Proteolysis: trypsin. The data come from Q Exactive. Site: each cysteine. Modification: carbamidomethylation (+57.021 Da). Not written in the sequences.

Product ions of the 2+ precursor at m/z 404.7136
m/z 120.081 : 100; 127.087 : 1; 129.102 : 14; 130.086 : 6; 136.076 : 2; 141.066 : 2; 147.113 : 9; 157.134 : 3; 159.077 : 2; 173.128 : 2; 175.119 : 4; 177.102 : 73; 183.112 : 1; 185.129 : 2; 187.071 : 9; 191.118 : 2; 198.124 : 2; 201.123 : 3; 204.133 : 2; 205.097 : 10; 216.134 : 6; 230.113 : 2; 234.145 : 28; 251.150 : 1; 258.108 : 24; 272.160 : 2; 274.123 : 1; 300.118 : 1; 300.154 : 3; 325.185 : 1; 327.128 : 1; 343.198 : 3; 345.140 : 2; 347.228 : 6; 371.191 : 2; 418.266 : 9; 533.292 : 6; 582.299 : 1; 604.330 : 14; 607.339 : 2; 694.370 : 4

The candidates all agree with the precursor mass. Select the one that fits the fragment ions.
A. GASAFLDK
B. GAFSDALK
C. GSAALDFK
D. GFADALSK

Answer D: GFADALSK.

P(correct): 0.99
Explained peaks:
147.113,y1 +K
234.145,y2 +S
347.228,y3 +L
418.266,y4 +A
533.292,y5 +D
604.330,y6 +A
205.097,b2 +GF
129.102,y1-H2O
130.086,y1-NH3
216.134,y2-H2O
201.123,y4-NH3++
177.102,a2
157.134,int(AL-CO)
159.077,int(AD-CO)
185.129,int(AL)
187.071,int(AD)
258.108,int(ADA)
272.160,int(ALS)
300.154,int(DAL)
371.191,int(ADAL)
120.081,Imm-F